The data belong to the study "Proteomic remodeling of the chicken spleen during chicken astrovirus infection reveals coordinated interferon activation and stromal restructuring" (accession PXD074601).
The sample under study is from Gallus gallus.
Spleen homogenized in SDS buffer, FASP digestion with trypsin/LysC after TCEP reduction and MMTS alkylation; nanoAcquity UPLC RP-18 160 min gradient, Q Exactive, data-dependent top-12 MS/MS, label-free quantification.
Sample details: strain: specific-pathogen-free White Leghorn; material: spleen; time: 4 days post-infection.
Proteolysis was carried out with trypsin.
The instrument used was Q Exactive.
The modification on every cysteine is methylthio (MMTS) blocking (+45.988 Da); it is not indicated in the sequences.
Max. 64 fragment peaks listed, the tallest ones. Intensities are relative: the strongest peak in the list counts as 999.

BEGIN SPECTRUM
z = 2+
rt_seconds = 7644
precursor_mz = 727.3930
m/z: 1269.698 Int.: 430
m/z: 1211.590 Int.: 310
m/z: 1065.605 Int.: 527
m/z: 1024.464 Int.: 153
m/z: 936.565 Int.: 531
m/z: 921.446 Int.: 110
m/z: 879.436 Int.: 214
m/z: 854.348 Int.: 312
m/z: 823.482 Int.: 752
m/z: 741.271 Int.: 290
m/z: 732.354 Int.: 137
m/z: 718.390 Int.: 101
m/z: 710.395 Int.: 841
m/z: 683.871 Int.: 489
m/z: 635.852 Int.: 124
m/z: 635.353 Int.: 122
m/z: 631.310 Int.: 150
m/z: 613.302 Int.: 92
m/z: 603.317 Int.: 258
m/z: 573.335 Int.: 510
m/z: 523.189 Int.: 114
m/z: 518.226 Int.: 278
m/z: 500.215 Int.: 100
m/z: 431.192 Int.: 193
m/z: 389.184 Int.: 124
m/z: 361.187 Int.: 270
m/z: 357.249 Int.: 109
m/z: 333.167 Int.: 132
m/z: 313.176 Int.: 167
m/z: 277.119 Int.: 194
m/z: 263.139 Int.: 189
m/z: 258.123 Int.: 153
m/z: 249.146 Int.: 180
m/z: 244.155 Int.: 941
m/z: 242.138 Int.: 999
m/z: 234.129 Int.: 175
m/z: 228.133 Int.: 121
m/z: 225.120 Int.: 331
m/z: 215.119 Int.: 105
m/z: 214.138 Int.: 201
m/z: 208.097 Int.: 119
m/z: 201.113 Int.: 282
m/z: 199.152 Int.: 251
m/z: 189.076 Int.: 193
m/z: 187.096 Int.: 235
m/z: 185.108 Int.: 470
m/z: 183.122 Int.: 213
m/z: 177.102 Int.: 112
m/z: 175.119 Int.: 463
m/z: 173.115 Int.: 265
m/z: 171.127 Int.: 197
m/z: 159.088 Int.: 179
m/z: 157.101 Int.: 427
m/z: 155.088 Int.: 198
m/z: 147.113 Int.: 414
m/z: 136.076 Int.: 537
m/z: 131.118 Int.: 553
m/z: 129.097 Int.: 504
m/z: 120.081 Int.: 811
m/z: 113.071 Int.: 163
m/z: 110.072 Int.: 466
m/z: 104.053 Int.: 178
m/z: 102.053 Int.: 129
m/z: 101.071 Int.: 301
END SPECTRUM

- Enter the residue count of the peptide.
  13 residues in total.

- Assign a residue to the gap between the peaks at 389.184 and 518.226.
  It works out to 129.042, which fits glutamate (E) (residue mass 129.043).

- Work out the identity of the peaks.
  m/z 175.119: y1
m/z 573.335: y5
m/z 710.395: y6
m/z 823.482: y7
m/z 936.565: y8
m/z 1065.605: y9
m/z 1269.698: y11
m/z 635.353: y11++
m/z 389.184: b4
m/z 518.226: b5
m/z 631.310: b6
m/z 500.215: b5-H2O
m/z 613.302: b6-H2O
m/z 361.187: a4
m/z 603.317: a6
m/z 718.390: precursor-H2O++
m/z 431.192: int PGFE
m/z 110.072: Imm-H
m/z 120.081: Imm-F
m/z 635.852: y11++ M+1

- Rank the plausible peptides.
  SPGFEIIHGLLDR 0.99

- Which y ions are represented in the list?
  y1, y5, y6, y7, y8, y9 and y11.